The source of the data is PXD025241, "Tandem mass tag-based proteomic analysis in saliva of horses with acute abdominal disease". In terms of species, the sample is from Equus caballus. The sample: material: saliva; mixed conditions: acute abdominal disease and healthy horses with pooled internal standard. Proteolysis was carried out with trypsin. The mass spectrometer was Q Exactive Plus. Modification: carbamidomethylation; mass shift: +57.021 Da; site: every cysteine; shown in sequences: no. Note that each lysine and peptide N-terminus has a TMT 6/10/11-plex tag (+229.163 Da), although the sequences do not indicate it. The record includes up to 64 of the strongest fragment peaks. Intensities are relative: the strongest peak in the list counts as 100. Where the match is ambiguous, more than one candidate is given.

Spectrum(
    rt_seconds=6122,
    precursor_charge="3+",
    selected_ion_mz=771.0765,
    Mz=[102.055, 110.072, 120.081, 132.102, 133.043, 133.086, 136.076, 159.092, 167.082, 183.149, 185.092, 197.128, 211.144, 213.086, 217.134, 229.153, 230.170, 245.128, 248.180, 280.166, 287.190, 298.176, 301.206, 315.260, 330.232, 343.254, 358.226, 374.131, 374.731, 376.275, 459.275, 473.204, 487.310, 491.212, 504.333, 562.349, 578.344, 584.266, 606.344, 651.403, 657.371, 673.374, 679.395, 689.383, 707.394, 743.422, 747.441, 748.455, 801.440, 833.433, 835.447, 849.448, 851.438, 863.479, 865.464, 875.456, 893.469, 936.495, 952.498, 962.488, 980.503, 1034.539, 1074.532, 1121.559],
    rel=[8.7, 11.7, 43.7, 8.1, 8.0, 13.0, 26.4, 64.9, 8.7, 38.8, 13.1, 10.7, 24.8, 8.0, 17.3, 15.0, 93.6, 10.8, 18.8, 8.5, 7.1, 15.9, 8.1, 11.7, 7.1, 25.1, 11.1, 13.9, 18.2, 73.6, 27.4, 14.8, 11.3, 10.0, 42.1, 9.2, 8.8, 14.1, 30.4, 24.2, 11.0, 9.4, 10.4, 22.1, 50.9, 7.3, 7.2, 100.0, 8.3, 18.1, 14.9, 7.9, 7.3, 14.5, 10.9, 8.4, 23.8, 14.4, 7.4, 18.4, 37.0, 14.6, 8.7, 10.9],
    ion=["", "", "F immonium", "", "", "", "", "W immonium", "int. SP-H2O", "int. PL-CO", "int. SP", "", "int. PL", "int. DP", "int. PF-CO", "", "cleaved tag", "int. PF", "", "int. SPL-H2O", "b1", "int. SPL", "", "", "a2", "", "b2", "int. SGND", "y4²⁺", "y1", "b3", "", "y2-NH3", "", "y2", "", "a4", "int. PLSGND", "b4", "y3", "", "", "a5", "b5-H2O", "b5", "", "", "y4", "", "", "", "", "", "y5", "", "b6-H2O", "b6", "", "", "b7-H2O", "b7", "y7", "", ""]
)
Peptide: GATFTWSPLSGNDPFQK [very high]
Measured neutral mass: 2310.208 Da